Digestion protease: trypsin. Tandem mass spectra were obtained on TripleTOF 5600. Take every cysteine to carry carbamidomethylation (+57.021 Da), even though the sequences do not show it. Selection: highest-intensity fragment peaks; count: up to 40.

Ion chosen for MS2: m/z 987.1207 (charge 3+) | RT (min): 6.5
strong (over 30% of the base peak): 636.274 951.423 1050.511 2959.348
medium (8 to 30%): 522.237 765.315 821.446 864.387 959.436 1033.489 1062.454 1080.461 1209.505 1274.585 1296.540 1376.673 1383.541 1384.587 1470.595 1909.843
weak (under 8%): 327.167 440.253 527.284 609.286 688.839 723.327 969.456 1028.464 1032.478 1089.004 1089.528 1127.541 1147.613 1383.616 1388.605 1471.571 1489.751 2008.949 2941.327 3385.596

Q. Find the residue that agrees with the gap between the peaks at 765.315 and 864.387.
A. Taking the difference yields 99.072, in agreement with valine (V), residue mass 99.068.

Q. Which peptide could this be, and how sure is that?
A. DNPPDLADLVPTGALSSSEESVENPT[Phospho]PK, 0.99

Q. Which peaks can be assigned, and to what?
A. internal-PTGA 327.167, internal-PTGAL 440.253, y4 522.237, internal-PTGALS 527.284, internal-PPDLAD 609.286, y5 636.274, b7 723.327, y6 765.315, y7 864.387, b10-NH3 1033.489, b10 1050.511, y9-H2O 1062.454, y9 1080.461, y10 1209.505, y11 1296.540, b14 1376.673, y13 1470.595, b15 1489.751, y18 1909.843, b20 2008.949, precursor 2959.348